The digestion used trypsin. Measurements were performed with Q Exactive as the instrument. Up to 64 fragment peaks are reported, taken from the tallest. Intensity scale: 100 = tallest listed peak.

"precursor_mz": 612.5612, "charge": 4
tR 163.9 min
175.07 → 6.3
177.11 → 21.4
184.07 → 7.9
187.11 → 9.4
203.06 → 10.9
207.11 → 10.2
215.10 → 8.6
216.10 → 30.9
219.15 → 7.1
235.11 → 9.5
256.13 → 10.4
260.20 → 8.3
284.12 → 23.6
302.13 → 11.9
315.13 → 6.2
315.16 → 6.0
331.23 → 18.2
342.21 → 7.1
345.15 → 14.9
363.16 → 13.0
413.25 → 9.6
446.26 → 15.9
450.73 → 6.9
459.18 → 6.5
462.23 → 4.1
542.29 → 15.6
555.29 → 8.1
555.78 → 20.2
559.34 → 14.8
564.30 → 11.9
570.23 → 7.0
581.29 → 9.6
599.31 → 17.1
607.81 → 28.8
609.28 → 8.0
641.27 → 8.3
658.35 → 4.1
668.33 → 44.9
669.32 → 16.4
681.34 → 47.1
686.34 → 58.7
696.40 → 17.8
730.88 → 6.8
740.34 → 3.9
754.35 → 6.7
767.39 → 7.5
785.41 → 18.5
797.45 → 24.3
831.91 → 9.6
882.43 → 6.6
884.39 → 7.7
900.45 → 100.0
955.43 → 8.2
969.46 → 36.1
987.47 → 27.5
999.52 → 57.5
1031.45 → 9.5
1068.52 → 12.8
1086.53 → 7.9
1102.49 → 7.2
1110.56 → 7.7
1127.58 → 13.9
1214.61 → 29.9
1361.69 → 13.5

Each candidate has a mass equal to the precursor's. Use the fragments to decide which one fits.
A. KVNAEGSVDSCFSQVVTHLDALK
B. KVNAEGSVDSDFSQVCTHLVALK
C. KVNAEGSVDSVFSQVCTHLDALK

The answer is C. Counting the matched b and y ions gives 17 for A, 15 for B and 24 for C.

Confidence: very high, 99%
Annotated peaks: 175.07 is internal DS-CO | 187.11 is internal SV | 203.06 is internal DS | 207.11 is internal FS-CO | 215.10 is internal VD | 216.10 is internal SQ | 235.11 is internal FS | 260.20 is y2 | 284.12 is internal SVD-H2O | 302.13 is internal SVD | 315.13 is internal NAE | 315.16 is internal SQV | 331.23 is y3 | 342.21 is b3 | 345.15 is internal FSQ-H2O | 363.16 is internal FSQ | 413.25 is b4 | 446.26 is y4 | 450.73 is b9++ | 462.23 is internal VFSQ | 542.29 is b5 | 555.29 is y10-H2O++ | 555.78 is y10-NH3++ | 559.34 is y5 | 564.30 is y10++ | 599.31 is b6 | 607.81 is y11++ | 658.35 is a7 | 668.33 is b7-H2O | 669.32 is b7-NH3 | 681.34 is y12++ | 686.34 is b7 | 696.40 is y6 | 730.88 is y13++ | 767.39 is b8-H2O | 785.41 is b8 | 797.45 is y7 | 831.91 is y15++ | 882.43 is b9-H2O | 969.46 is b10-H2O | 987.47 is b10 | 999.52 is y9 | 1068.52 is b11-H2O | 1086.53 is b11 | 1110.56 is y10-NH3 | 1127.58 is y10 | 1214.61 is y11 | 1361.69 is y12